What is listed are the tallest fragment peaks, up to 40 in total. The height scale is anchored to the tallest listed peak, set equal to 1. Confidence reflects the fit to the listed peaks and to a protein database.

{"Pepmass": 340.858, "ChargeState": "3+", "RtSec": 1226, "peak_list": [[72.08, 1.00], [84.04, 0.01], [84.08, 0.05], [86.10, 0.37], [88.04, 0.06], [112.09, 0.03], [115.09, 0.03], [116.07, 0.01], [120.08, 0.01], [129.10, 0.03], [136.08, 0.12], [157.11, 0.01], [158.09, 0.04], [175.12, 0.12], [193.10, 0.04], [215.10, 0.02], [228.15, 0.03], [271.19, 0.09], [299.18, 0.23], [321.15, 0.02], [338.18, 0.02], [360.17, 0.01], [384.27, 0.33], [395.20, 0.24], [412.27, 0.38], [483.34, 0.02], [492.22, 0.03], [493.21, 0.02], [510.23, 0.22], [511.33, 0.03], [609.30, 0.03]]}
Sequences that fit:
1. RAAIVDGYR (prob. 0.99)
Calculated monoisotopic mass: 1019.5512 Da; Explained intensity: 95%; Bond coverage: 7 of 8; Residues the ladder does not order: R1-A2
Fragment assignments: 175.12 is y1+, 338.18 is y2+, 395.20 is y3+, 510.23 is y4+, 609.30 is y5+, 228.15 is b2+, 299.18 is b3+, 412.27 is b4+, 511.33 is b5+, 157.11 is y1-H2O+, 158.09 is y1-NH3+, 321.15 is y2-NH3+, 492.22 is y4-H2O+, 493.21 is y4-NH3+, 271.19 is a3+, 384.27 is a4+, 483.34 is a5+, 215.10 is int VD, 72.08 is imm. V, 86.10 is imm. L/I, 88.04 is imm. D, 112.09 is imm. R-NH3, 136.08 is imm. Y

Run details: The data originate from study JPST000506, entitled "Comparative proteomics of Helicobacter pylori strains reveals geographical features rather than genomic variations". The study profiles the whole proteomes of 7 Helicobacter pylori strains by LC-MS/MS. It searches the data against a non-redundant tryptic peptide database built from 52 sequenced H. pylori genomes, so that strains without a sequenced genome can also be analysed. Strains are clustered by proteome profile and compared with genome-based clustering, and phosphorylation sites are identified. Conditions of this sample: organism: Helicobacter pylori. Proteins were digested with trypsin.